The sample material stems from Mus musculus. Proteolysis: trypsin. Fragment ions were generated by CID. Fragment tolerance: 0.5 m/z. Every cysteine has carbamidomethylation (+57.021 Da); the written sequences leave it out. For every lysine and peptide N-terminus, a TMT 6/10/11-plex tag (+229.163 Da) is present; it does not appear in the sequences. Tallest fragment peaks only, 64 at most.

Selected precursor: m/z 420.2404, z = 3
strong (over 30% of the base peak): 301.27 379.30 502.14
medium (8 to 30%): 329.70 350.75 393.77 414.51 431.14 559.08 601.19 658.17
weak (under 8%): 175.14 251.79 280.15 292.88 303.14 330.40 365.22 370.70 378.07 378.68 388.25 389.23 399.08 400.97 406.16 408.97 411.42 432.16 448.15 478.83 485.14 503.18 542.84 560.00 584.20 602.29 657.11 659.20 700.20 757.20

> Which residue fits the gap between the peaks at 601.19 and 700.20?
Spacing 99.01 -> valine (V), residue mass 99.07.

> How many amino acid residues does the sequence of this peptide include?
It contains 10 residues.

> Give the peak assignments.
y2 +QR at 303.14, y4 +AQ at 502.14, y5 +V at 601.19, y5++ at 301.27, y6 +V at 700.20, y6++ at 350.75, b4 at 559.08, b5 +V at 658.17, b5++ at 329.70, b6 +V at 757.20, b6++ at 379.30, b8++ +AQ at 478.83, b9++ +Q at 542.84, y4-NH3 at 485.14, y3 or b3 at 431.14, y4 13C at 503.18, b4 13C at 560.00, y5 13C at 602.29, b5 13C at 659.20

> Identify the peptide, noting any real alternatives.
GSGQVVAQQR (0.99)